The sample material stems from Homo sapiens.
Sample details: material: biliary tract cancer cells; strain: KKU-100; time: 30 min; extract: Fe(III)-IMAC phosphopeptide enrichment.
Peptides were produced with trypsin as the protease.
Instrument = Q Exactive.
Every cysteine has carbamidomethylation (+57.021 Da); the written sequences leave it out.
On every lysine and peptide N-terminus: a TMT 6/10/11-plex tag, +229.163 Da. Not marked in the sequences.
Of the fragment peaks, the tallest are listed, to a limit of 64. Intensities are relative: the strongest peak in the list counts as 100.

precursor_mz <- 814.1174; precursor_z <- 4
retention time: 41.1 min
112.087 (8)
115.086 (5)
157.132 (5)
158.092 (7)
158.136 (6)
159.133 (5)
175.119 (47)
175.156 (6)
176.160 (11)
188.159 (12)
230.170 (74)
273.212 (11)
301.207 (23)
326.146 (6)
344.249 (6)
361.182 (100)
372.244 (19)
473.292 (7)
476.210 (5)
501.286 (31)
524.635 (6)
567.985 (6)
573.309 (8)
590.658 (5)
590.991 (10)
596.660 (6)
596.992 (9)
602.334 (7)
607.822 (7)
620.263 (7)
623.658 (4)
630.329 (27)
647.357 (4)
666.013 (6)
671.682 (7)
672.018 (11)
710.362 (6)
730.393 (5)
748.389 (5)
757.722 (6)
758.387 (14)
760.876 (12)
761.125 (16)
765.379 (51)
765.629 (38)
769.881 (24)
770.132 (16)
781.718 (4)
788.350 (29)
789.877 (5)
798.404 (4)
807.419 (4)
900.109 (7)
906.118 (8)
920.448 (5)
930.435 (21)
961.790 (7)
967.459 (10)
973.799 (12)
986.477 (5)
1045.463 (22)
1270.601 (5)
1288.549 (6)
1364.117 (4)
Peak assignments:
mz,ion
175.12,y1 +R
361.18,y3 +GE
476.21,y4 +D
620.26,y6 +GS
788.35,y8 +PA
573.31,y9^2 +K
301.21,b1 +A
372.24,b2 +A
501.29,b3 +E
630.33,b4 +E
758.39,b5 +Q
930.44,b7 +GD
1045.46,b8 +D
1288.55,b10 +QD
158.09,y1-17
607.82,y10-98^2
273.21,a1
344.25,a2
473.29,a3
602.33,a4
730.39,a5
112.09,imm R-17
230.17,intact tag
Best match: AAEEQGDDQDS(+79.97)EKS(+79.97)KPAGSDGER
Reliability: 0.99
Also possible: nothing close
Mods: phosphorylation on S11 and phosphorylation on S14
Monoisotopic mass: 3252.4429 Da
Mass error: -0.8 ppm
Intensity explained: 56%
From protein: Heterogeneous nuclear ribonucleoprotein U-like protein 2 (HNRNPUL2, Q1KMD3)